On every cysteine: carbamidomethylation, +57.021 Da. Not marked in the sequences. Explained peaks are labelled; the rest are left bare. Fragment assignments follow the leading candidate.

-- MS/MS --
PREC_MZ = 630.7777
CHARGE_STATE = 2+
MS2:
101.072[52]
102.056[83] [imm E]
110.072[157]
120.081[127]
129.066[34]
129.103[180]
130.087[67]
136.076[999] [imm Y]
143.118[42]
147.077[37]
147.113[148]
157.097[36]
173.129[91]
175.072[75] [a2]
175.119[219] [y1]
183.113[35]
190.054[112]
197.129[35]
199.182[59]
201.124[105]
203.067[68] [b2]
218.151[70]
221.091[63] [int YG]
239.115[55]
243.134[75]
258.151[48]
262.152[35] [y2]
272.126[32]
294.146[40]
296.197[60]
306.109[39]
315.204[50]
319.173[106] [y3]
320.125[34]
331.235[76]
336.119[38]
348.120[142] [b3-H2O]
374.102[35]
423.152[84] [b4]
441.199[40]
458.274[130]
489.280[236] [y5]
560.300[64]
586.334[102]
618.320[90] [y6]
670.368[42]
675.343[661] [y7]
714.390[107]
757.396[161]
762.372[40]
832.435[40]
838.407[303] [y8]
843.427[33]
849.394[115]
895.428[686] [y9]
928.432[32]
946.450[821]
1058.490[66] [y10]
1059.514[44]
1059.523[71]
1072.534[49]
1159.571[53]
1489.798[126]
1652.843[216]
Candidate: DSYGYGEGIGSR 99%
Modifications: none; Calculated mass: 1259.5418 Da; Error: -0.8 ppm; Bonds covered: 9 of 11; Precursor neutral mass: 1259.541 Da; Residues whose order the peaks leave open: D1-S2, G8-I9

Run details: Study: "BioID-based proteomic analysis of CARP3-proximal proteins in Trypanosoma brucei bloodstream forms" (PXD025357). The sample under study is from Trypanosoma brucei. Sample details: material: cells; time: bloodstream form. The digest was prepared with trypsin. Data acquired on Q Exactive. Peaks come from MaxQuant's processed lists, in which most multiply charged fragments are given as 1+.